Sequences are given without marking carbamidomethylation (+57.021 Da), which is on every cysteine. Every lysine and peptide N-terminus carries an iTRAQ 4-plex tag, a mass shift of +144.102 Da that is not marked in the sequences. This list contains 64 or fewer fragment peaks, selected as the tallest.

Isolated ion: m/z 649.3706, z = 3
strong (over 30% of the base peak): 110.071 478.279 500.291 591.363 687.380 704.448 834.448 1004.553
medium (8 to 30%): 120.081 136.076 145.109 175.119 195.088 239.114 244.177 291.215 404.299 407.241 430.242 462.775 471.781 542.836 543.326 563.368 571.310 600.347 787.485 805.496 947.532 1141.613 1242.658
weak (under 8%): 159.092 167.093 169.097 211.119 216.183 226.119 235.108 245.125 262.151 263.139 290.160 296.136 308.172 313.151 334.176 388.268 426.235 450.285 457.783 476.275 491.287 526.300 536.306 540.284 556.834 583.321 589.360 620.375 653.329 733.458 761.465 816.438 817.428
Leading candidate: VYAILTHGIFSGPAISR, probability 99%
Monoisotopic mass: 1945.0907 Da
Intensity explained: 88%
Precursor neutral mass: 1945.090 Da
Residues the ladder does not order: P13-I15
Fragment matches: immonium H = 110.071 | immonium F = 120.081 | immonium Y = 136.076 | tag ion = 145.109 | internal-HG-CO = 167.093 | internal-PA = 169.097 | y1 = 175.119 | internal-HG = 195.088 | internal-TH-CO = 211.119 | a1 = 216.183 | internal-GPA = 226.119 | internal-YA = 235.108 | internal-TH = 239.114 | b1 = 244.177 | y2-NH3 = 245.125 | y2 = 262.151 | internal-THG = 296.136 | internal-HGI = 308.172 | internal-SGPA = 313.151 | b2 = 407.241 | a3 = 450.285 | b7-H2O^2 = 462.775 | b7^2 = 471.781 | b3 = 478.279 | b8-H2O^2 = 491.287 | b8^2 = 500.291 | y5-NH3 = 526.300 | y5 = 543.326 | b9^2 = 556.834 | a4 = 563.368 | y11^2 = 571.310 | y6-NH3 = 583.321 | b4 = 591.363 | y6 = 600.347 | y7 = 687.380 | b5 = 704.448 | b6-H2O = 787.485 | b6 = 805.496 | y8-H2O = 816.438 | y8-NH3 = 817.428 | y8 = 834.448 | y9 = 947.532 | y10 = 1004.553 | y11 = 1141.613 | y12 = 1242.658

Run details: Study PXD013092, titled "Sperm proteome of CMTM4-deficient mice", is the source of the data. Sample species: Mus musculus. Experimental condition: material: sperm; itraq mix: Cmtm4 knockout and wild type. Digested with trypsin. Recorded on Q Exactive.